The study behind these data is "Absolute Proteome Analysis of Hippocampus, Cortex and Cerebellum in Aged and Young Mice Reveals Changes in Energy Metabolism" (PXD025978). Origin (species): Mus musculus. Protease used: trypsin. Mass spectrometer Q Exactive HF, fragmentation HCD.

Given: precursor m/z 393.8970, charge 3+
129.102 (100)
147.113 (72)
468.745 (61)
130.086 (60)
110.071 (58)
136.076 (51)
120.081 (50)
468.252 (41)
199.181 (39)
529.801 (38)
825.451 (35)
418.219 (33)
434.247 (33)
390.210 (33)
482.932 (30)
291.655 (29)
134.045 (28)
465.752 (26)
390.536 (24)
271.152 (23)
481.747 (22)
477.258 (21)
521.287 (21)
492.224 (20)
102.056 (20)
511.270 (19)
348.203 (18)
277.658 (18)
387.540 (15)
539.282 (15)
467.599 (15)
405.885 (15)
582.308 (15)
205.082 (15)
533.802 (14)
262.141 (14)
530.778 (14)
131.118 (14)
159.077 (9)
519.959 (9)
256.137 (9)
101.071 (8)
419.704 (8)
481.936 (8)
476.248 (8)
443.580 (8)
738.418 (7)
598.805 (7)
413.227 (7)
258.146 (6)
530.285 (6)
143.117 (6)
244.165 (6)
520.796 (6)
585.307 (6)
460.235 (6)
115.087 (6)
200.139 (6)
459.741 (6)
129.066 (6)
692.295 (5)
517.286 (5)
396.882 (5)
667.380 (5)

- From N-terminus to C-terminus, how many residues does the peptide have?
  Its length is 11 residues.

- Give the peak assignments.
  {"147.113": "y1", "539.282": "y5", "667.380": "y6", "738.418": "y7", "825.451": "y8", "413.227": "y8^2+", "477.258": "y9^2+", "533.802": "y10^2+", "517.286": "b10^2+", "129.102": "y1-H2O", "130.086": "y1-NH3", "468.252": "y9-H2O^2+", "468.745": "y9-NH3^2+", "199.181": "a2", "101.071": "Imm-Q", "120.081": "Imm-F"}

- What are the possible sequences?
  {"IIQSAKTGSFK": 0.99}

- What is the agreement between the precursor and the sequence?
  The calculated m/z equals 393.8959; accordingly, the error equals +2.7 ppm.

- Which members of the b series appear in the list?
  b10.

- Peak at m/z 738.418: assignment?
  m/z 738.418, ion y7, the last 7 residues (AKTGSFK), charge 1+.